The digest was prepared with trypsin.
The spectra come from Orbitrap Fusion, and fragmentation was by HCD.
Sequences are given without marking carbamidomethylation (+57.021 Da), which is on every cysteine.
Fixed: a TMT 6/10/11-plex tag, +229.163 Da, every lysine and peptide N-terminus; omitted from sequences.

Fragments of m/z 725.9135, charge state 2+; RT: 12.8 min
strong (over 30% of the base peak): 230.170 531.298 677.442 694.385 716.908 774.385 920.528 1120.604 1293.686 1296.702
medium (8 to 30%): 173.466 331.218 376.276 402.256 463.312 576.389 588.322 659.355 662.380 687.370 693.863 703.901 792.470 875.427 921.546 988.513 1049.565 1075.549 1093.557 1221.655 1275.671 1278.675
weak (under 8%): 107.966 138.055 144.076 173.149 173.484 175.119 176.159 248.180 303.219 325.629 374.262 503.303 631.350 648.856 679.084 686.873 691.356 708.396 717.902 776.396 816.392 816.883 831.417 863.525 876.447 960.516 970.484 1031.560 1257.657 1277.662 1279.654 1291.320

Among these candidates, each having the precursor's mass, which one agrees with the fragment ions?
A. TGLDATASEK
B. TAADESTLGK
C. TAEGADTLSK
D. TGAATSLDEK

The answer is C. Matched b and y ions stand at 4 for A, 7 for B, 17 for C and 5 for D.

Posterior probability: 0.99
Fragment annotation: 230.17 intact tag, 303.22 a1, 331.22 b1, 374.26 a2, 376.28 y1, 402.26 b2, 463.31 y2, 503.30 a3, 531.30 b3, 576.39 y3, 588.32 b4, 659.36 b5, 677.44 y4, 716.91 precursor-H2O 2+, 774.39 b6, 792.47 y5, 875.43 b7, 920.53 y7, 960.52 a8, 988.51 b8, 1031.56 y8-H2O, 1049.57 y8, 1075.55 b9, 1120.60 y9